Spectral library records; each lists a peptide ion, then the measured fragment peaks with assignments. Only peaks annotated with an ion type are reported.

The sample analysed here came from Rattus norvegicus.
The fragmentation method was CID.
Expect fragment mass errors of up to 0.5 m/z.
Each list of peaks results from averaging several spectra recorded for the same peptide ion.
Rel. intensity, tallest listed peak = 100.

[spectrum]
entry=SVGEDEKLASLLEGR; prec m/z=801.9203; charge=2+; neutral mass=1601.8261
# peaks
232.10=15 <y2>, 355.10=4 <b4-H2O>, 469.90=10 <b5-H2O>, 474.20=14 <y4>,
488.20=8 <b5>, 493.80=10 <y9(2+)>, 558.40=9 <y10(2+)>, 587.40=17 <y5>,
588.40=8 <y5 isotope>, 615.80=10 <y11(2+)>, 674.30=52 <y6>, 675.20=15 <y6 isotope>,
709.10=56 <y13(2+)>, 745.10=84 <y7 or b7>, 858.20=100 <y8 or b8>, 911.20=5 <b9-H2O>,
929.30=20 <b9>, 930.40=12 <b9 isotope>, 969.50=3 <y9-NH3>, 986.60=33 <y9>,
998.40=6 <b10-H2O>, 1016.50=7 <b10>, 1115.40=33 <y10>, 1129.40=8 <b11>,
1224.60=4 <b12-H2O>, 1230.50=12 <y11>, 1242.70=7 <b12>, 1353.40=8 <b13-H2O>,
1371.60=10 <b13>, 1372.70=4 <b13 isotope>, 1416.70=14 <y13>
Estimated confidence: very strong, 99%

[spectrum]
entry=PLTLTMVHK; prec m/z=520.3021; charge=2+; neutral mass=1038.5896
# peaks
183.20=7 <a2>, 211.20=7 <b2>, 266.20=3 <y2-H2O>, 312.20=4 <b3>,
383.30=2 <y3>, 397.30=4 <a4>, 406.40=10 <y7-H2O(2+)>, 425.30=2 <b4>,
508.20=3 <b5-H2O>, 511.50=100 <p-H2O(2+)>, 597.30=3 <y5-H2O>, 615.40=13 <y5>,
616.40=2 <y5 isotope>, 710.40=2 <y6-H2O>, 728.40=10 <y6>, 729.50=2 <y6 isotope>,
738.40=2 <b7-H2O>, 756.40=2 <b7>, 811.40=7 <y7-H2O>, 812.50=1 <y7-H2O isotope>,
829.40=46 <y7>, 830.60=7 <y7 isotope>, 875.40=2 <b8-H2O>, 893.40=8 <b8>,
894.50=2 <b8 isotope>, 942.40=3 <y8>
Estimated confidence: very strong, 99%

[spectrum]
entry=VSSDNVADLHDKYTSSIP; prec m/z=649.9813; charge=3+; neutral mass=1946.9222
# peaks
581.00=7 <y10(2+)>, 602.50=8 <b6>, 603.40=1 <b6 isotope>, 611.90=16 <b17(3+)>,
638.20=37 <y11(2+)>, 780.60=3 <y14(2+)>, 788.30=3 <b8>, 789.30=1 <b8 isotope>,
860.60=10 <b16(2+)>, 881.60=22 <y16(2+)>, 908.10=53 <b17-H2O(2+)>, 917.10=100 <b17(2+)>,
925.10=4 <y17(2+)>
Estimated confidence: very strong, 99%

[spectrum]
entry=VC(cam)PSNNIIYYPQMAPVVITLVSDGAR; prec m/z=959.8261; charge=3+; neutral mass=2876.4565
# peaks
418.30=44 <y4>, 505.30=46 <y5>, 604.30=74 <y6>, 605.30=18 <y6 isotope>,
614.00=22 <y12(2+)>, 717.40=25 <y7>, 785.40=36 <b7>, 790.90=32 <b13(2+)>,
818.40=34 <y8>, 819.30=17 <y8 isotope>, 826.60=38 <b14(2+)>, 827.60=95 <y16(2+)>,
881.40=15 <b8-NH3>, 898.40=45 <b8>, 899.50=20 <b8 isotope>, 909.20=81 <y17(2+)>,
924.40=44 <b16(2+)>, 931.50=24 <y9>, 990.70=25 <y18(2+)>, 1030.60=36 <y10 or b18(2+)>,
1044.40=21 <b9-NH3>, 1047.10=59 <y19(2+)>, 1061.40=74 <b9>, 1062.40=32 <b9 isotope>,
1072.10=27 <b19-H2O(2+)>, 1128.60=100 <b20-H2O(2+)>, 1137.70=22 <b20(2+)>, 1187.20=81 <b21(2+)>,
1221.80=24 <b22-H2O(2+)>, 1224.40=82 <b10>, 1225.50=49 <b10 isotope>, 1226.60=91 <y12>,
1230.80=98 <b22(2+)>, 1297.60=29 <y13>, 1298.70=17 <y13 isotope>, 1309.90=16 <y24(2+)>,
1316.90=17 <b24(2+)>, 1352.00=18 <b25(2+)>, 1580.70=17 <b13>, 1651.60=20 <b14>,
1652.60=17 <b14 isotope>
Estimated confidence: very strong, 99%